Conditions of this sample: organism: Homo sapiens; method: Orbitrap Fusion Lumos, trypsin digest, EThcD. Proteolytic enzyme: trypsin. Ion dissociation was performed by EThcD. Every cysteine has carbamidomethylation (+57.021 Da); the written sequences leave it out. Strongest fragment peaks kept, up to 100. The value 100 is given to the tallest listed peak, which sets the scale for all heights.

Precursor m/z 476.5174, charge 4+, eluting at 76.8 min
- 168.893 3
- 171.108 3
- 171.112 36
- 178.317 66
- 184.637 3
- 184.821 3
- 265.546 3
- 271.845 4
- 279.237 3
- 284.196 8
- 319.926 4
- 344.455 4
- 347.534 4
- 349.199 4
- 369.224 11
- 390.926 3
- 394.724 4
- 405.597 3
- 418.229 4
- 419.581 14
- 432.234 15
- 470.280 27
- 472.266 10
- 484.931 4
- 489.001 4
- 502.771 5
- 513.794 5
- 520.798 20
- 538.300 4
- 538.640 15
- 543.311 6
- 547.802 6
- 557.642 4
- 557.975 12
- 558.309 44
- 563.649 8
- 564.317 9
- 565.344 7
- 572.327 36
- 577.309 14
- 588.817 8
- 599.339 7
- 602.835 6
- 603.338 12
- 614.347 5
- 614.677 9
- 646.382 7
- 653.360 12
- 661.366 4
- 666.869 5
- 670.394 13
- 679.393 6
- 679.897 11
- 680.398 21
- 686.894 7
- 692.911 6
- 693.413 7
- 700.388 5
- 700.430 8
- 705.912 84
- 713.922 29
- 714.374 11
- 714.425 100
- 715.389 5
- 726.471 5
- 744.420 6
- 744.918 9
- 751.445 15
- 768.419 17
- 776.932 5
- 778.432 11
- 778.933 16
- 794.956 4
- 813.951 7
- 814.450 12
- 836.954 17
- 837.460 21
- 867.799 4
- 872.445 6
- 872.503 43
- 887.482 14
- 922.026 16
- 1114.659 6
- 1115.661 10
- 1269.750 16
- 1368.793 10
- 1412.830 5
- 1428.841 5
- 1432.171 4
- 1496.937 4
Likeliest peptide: LTHVPSVEPLNTLHAFK
How sure: 99%
Could also be: n/a
Calculated mass: 1902.0363 Da; Mass error: +2.2 ppm; Share of listed intensity explained: 22%; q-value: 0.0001; Precursor neutral mass: 1902.040 Da
Identified fragments:
* 347.534 = y(9)+++
* 349.199 = z(3)
* 369.224 = c(3)
* 418.229 = z(11)+++
* 432.234 = b(8)++
* 472.266 = y(8)++
* 484.931 = y(13)+++
* 520.798 = y(9)++
* 565.344 = c(5)
* 577.309 = z(10)++
* 599.339 = z(5)
* 602.835 = c(11)++
* 653.360 = c(12)++
* 700.388 = z(6)
* 751.445 = c(7)
* 768.419 = z(14)++
* 778.432 = c(14)++
* 778.933 = c(14)++ isotope
* 813.951 = c(15)++
* 814.450 = c(15)++ isotope
* 836.954 = z(15)++
* 837.460 = z(15)++ isotope
* 887.482 = c(16)++